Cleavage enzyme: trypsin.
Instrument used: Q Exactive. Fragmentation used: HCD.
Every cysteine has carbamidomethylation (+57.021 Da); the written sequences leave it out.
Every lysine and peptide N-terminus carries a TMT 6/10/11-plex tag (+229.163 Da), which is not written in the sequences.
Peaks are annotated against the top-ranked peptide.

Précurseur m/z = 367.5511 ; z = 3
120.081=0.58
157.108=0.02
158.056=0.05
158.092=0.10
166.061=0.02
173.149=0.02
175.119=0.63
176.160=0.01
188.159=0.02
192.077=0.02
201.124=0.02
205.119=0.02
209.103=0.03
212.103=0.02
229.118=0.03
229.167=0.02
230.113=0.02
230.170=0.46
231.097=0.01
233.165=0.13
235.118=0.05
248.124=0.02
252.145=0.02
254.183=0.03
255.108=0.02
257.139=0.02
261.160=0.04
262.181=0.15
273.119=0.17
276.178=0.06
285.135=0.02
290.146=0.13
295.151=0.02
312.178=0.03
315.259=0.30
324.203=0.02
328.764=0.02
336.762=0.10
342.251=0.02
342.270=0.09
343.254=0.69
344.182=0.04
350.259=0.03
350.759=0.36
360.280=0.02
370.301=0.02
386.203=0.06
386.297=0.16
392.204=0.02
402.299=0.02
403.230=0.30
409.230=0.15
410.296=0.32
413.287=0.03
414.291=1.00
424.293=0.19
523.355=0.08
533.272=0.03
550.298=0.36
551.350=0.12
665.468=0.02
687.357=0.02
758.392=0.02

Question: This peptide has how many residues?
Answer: 7 amino acid residues.

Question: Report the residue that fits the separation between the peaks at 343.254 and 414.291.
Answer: They sit 71.037 apart, and that matches alanine (A) (residue mass 71.037).

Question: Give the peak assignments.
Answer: 120.081 imm F, 157.108 y1-H2O, 158.092 y1-NH3, 175.119 y1, 201.124 internal-LD-CO, 209.103 internal-AH, 229.118 internal-LD, 230.170 cleaved tag, 233.165 internal-FL-CO, 257.139 internal-HF-CO, 261.160 internal-FL, 273.119 y2-NH3, 276.178 b3^2, 285.135 internal-HF, 290.146 y2, 315.259 a1, 343.254 b1, 344.182 y5^2, 386.203 y3-NH3, 386.297 a2, 403.230 y3, 414.291 b2, 523.355 a3, 533.272 y4-NH3, 550.298 y4, 551.350 b3, 687.357 y5, 758.392 y6

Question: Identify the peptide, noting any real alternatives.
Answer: IAHFLDR (99%)

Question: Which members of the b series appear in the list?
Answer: b1, b2 and b3.

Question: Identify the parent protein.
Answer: Eukaryotic translation initiation factor 3 subunit E (EIF3E, P60228), residues 10 to 16.

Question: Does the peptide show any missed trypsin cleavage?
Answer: It has none.

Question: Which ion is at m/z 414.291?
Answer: m/z 414.291 is assigned as b2, that is, the first 2 residues (IA), charge 1+.